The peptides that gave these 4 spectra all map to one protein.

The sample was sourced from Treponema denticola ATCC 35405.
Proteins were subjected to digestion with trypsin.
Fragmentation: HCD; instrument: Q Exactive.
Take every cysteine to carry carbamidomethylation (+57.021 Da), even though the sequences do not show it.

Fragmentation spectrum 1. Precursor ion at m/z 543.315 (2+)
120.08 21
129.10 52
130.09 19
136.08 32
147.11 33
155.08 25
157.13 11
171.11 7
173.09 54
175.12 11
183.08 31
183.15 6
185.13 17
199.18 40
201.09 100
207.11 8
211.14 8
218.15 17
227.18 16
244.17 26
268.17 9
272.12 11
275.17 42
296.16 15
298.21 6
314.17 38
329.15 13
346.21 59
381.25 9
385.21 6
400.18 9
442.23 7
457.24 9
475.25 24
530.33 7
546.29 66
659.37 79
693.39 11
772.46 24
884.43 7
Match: EALIIAEAGAK, probability 99%
Matched peaks: y1-18 (129.10), y1-17 (130.09), y1 (147.11), AL-28 internal (157.13), a2 (173.09), b2-18 (183.08), AL internal (185.13), LI-28 internal (199.18), b2 (201.09), y2 (218.15), LI internal (227.18), AEA internal (272.12), y3 (275.17), b3-18 (296.16), ALI internal (298.21), b3 (314.17), AEAG internal (329.15), y4 (346.21), IAEA internal (385.21), y5-18 (457.24), y5 (475.25), y6 (546.29), y7 (659.37), y8 (772.46)

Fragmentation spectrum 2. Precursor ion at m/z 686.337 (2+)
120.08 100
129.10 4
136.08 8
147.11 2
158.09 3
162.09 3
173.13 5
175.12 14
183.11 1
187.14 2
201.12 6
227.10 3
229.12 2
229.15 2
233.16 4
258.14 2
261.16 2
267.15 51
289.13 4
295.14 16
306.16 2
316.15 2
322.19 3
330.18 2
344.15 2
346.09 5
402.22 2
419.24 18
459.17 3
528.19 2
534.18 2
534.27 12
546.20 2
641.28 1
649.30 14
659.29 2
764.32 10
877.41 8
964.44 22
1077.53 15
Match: FFLSLDDDLMR, probability 99%
Matched peaks: immonium F (120.08), y1-17 (158.09), LS-28 internal (173.13), y1 (175.12), LS-18 internal (183.11), LS internal (201.12), LD internal (229.12), FL-28 internal (233.16), FL internal (261.16), a2 (267.15), y2-17 (289.13), b2 (295.14), y2 (306.16), y5-18^2+ (316.15), LDD internal (344.15), DDD internal (346.09), y3-17 (402.22), y3 (419.24), LDDD internal (459.17), y4 (534.27), y5 (649.30), y6 (764.32), y7 (877.41), y8 (964.44), y9 (1077.53)

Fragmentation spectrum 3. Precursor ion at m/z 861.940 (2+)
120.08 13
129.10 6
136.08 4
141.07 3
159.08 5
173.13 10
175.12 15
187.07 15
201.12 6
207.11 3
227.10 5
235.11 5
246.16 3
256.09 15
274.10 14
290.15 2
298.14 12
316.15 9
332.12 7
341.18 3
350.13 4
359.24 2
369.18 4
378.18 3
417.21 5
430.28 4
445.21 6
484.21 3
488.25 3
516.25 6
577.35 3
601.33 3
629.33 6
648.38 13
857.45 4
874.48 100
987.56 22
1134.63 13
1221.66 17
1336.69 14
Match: GESLDSFIPEAFALAR, probability 99%
Matched peaks: immonium F (120.08), a2 (159.08), SL-28 internal (173.13), y1 (175.12), b2 (187.07), SL internal (201.12), SF-28 internal (207.11), PE internal (227.10), SF internal (235.11), y2 (246.16), b3-18 (256.09), b3 (274.10), AFA internal (290.15), PEA internal (298.14), SLD internal (316.15), DSF-18 internal (332.12), DSF internal (350.13), y3 (359.24), b4-18 (369.18), y4 (430.28), PEAF internal (445.21), b5-18 (484.21), PEAFA internal (516.25), y5 (577.35), PEAFAL internal (629.33), y6 (648.38), y8-17 (857.45), y8 (874.48), y9 (987.56), y10 (1134.63), y11 (1221.66), y12 (1336.69)

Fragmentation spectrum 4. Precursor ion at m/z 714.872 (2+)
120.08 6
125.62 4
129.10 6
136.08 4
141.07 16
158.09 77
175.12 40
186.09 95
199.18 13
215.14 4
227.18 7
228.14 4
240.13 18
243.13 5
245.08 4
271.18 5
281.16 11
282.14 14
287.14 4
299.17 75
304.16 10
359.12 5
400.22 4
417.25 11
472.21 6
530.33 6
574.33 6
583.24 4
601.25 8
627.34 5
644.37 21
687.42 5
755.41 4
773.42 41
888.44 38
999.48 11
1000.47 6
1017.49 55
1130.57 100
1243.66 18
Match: NAILEDENLIER, probability 99%
Matched peaks: a2 (158.09), y1 (175.12), b2 (186.09), IL-28 internal (199.18), LE-28 internal (215.14), IL internal (227.18), NL internal (228.14), LE internal (243.13), ED internal (245.08), a3 (271.18), b3-18 (281.16), b3-17 (282.14), y2-17 (287.14), b3 (299.17), y2 (304.16), DEN internal (359.12), y3-17 (400.22), y3 (417.25), DENL internal (472.21), y4 (530.33), y5-17 (627.34), y5 (644.37), y6-18 (755.41), y6 (773.42), y7 (888.44), y8-18 (999.48), y8-17 (1000.47), y8 (1017.49), y9 (1130.57), y10 (1243.66)

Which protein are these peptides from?
Protein translocase subunit SecA (secA, Q73LG6).

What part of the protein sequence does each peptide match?
GESLDSFIPEAFALAR (57-72), EALIIAEAGAK (494-504), FFLSLDDDLMR (599-609), NAILEDENLIER (677-688).

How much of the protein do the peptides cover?
Sequence coverage: 50/922 residues, 5%.